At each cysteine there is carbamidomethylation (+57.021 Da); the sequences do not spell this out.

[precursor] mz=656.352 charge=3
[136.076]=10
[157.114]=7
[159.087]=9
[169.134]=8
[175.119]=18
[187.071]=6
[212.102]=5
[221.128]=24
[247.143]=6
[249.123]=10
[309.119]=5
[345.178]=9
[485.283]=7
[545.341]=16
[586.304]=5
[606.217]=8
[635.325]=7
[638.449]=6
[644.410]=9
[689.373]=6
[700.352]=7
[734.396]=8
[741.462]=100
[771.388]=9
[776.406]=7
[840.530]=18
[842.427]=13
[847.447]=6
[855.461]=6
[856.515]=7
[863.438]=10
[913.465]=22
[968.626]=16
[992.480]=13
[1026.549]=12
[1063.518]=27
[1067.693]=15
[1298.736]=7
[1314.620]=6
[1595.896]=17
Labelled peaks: y(7) = 741.462, y(8) = 840.530, y(1) = 175.119, y(15) = 1595.896, y(5) = 545.341, y(9) = 968.626, y(10) = 1067.693, y(6) = 644.410, b(2) = 187.071
Likeliest peptide: EGANGPDCVVKVPVGTVIR
Confidence: 0.99
Molecular formula: C84H143N25O27S; Calculated mass: 1966.0306 Da; Bond coverage: 9 of 18; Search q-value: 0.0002; From protein: Obg family GTPase CgtA (LOC112285077, A0A2K1KC84); Residues: 365-383; Neutral mass: 1966.034 Da; Residues whose order the peaks leave open: E1-G2, A3-N4, G5-V9, G15-I18
Probable co-eluting peptide: TFAEEVNQAFR, 2+, precursor 656.32. Ions: b(2) = 249.123, y(5) = 635.325, y(6) = 734.396, y(7) = 863.438, y(8) = 992.480, y(9) = 1063.518

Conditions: Protonema extracts; anti-GFP (GFP-Trap) immunoprecipitation of Citrine-tagged AARE; SDS-PAGE band excision or on-bead trypsin digestion, C18 StageTips; nanoLC-MS/MS on Orbitrap Q Exactive Plus; Mascot and MaxQuant label-free quantification. Recorded for this sample: organism: Physcomitrella patens. Protein digestion was performed with trypsin.